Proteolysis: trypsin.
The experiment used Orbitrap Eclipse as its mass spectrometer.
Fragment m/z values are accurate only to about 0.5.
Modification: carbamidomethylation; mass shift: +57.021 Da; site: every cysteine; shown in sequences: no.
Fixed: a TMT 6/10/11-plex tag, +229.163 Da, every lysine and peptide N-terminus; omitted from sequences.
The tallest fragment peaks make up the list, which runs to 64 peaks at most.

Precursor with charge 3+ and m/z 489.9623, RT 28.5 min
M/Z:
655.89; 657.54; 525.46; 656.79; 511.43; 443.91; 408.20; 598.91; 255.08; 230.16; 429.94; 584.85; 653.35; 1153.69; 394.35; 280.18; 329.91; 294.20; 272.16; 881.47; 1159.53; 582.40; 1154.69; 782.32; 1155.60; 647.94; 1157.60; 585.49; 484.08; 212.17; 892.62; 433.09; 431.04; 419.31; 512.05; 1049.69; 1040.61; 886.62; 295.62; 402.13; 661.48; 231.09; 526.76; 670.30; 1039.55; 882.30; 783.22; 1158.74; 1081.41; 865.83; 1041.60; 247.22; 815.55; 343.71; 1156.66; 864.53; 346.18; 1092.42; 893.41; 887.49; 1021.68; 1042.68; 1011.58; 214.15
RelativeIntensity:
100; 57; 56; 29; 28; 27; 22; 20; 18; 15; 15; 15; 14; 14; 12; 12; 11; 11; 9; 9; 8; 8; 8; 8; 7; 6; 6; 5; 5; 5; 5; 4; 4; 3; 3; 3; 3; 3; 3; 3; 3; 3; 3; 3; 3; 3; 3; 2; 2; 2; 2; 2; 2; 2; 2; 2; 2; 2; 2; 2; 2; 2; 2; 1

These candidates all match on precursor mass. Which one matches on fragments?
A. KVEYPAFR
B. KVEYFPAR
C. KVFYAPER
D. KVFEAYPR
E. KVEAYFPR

(E)
Match counts for b and y ions: 7 for A, 7 for B, 5 for C, 6 for D and 15 for E.

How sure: firm, 99%
Annotation: 255.08 (y2-NH3+), 272.16 (y2+), 294.20 (b1++), 402.13 (y3-NH3+), 408.20 (b3++), 419.31 (y3+), 443.91 (b4++), 525.46 (b5++), 582.40 (y4+), 598.91 (b6++), 653.35 (y5+), 782.32 (y6+), 783.22 (y6+ isotope), 815.55 (b3+), 881.47 (y7+), 882.30 (y7+ isotope), 886.62 (b4+), 887.49 (b4+ isotope), 1049.69 (b5+)